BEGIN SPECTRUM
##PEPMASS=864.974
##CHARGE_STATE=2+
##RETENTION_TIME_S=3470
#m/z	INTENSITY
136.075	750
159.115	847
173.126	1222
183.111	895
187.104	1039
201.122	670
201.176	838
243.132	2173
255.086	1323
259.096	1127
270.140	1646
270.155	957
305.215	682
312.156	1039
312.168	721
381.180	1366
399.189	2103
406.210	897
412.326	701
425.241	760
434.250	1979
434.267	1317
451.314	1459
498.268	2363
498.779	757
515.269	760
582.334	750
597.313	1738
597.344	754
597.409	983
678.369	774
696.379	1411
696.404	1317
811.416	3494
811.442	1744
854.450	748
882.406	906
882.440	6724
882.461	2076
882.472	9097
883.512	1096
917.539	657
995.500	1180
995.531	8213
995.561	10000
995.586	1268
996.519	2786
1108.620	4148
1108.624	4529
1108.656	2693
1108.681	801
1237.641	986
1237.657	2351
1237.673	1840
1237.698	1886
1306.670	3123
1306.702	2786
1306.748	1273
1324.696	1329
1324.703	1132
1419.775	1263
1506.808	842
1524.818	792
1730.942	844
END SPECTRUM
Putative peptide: [iTRAQ8plex]-EYVDALLESISVS
Conf.: 99%
Modified residues: an iTRAQ 8-plex tag on the N-terminus
Chemical formula: C70[13C]7H125N16[15N]O27
Calculated mass: 1727.9136 Da
Matched intensity: 29%
Bonds covered: 10 of 12
Precursor neutral mass: 1727.933 Da
Interpreted peaks: 136.075 [Y immonium], 434.250 [b1], 597.313 [b2], 678.369 [b3-18], 696.379 [b3], 811.416 [b4], 854.450 [a5], 882.461 [b5], 995.531 [b6], 1108.620 [b7], 1237.657 [b8], 1306.670 [b9-18], 1324.696 [b9], 1419.775 [b10-18], 1506.808 [b11-18], 1524.818 [b11]

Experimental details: Sample source (organism): Arachis hypogaea. Conditions of this sample: run type: fraction series; material: shell; extract: high-pH reversed-phase peptide fraction; itraq channels: mixed treatment conditions. Enzyme used for proteolysis: trypsin. The data come from TripleTOF 5600.